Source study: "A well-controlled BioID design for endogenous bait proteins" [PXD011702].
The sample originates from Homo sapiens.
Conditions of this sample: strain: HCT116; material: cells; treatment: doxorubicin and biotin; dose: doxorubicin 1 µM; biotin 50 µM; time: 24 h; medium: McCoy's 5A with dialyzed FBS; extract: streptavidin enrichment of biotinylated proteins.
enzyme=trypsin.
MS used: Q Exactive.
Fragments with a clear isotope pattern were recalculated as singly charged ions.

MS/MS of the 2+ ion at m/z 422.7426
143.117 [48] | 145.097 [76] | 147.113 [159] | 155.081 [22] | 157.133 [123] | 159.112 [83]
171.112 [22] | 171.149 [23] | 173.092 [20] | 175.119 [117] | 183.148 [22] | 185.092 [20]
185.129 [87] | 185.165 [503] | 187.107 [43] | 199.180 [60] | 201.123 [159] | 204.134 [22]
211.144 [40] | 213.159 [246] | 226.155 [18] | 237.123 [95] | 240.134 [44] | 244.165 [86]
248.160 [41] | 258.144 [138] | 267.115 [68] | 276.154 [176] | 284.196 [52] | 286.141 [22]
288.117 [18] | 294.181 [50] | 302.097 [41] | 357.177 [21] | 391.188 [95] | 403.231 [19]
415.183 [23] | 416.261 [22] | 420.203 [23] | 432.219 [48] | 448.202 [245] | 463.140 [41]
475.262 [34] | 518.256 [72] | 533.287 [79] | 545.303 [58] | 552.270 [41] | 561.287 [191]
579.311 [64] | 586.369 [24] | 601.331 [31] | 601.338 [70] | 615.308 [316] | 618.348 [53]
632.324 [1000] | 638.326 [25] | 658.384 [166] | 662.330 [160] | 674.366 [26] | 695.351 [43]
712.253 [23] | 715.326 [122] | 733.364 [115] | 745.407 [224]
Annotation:
mz,ion
147.113,y1 +K
276.154,y2 +E
448.202,y4 +GD
561.287,y5 +I
632.324,y6 +A
745.407,y7 +L
213.159,b2 +VL
284.196,b3 +A
258.144,y2-H2O
185.165,a2
143.117,IG-CO internal
157.133,LA-CO internal
171.112,IG internal
185.129,LA internal
286.141,IGD internal
302.097,GDE internal
357.177,AIGD internal
415.183,IGDE internal
Leading candidate: VLAIGDEK
Probability correct: 99%
Competing matches: none
Chemical formula: C37H65N9O13 | Monoisotopic mass: 843.4702 Da | Share of listed intensity explained: 53% | Bonds covered: 6 of 7 | Protein: General transcription factor 3C polypeptide 1 (GTF3C1, Q12789) | Residues: 1402-1409 | Neutral mass: 843.471 Da | Stretches of unproven order: G5-D6